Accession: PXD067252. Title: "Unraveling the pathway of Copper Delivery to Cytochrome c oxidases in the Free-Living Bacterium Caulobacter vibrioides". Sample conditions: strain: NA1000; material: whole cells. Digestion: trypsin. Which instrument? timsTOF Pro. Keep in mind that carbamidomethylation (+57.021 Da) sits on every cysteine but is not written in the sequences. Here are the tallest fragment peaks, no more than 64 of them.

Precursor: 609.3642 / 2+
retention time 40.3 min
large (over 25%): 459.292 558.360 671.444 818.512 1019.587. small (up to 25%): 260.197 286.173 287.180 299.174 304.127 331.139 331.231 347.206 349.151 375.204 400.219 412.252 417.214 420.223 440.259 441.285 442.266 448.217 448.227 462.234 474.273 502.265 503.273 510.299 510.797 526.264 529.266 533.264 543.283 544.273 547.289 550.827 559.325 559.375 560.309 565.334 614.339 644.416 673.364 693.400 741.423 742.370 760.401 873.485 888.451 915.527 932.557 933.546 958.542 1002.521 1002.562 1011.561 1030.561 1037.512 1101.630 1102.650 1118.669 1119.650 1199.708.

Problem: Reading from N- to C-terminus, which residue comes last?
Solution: Lysine, i.e. K.

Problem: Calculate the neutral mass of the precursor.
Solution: Subtract 1.00728 from the m/z and multiply the result by 2: 1216.714 Da.

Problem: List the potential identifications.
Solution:
1. VVSNFIVQALK, 99%

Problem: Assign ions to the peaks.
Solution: y2 (260.197); y3 (331.231); y4 (459.292); y5 (558.360); y6 (671.444); y7 (818.512); y8 (932.557); y9 (1019.587); y9++ (510.299); b3 (286.173); b4 (400.219); b5 (547.289); b9 (958.542); y4-H2O (441.285); y4-NH3 (442.266); y8-NH3 (915.527); y9-NH3 (1002.562); y10-NH3 (1101.630); y10-H2O++ (550.827); b7-H2O (741.423); int SNF-H2O (331.139); int SNF (349.151); int NFI (375.204); int IVQA (412.252); int VSNF (448.217); int SNFI (462.234); int NFIV (474.273); y9++ 13C (510.797)

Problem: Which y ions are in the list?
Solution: y2, y3, y4, y5, y6, y7, y8 and y9.

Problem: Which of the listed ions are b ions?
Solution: b3, b4, b5 and b9.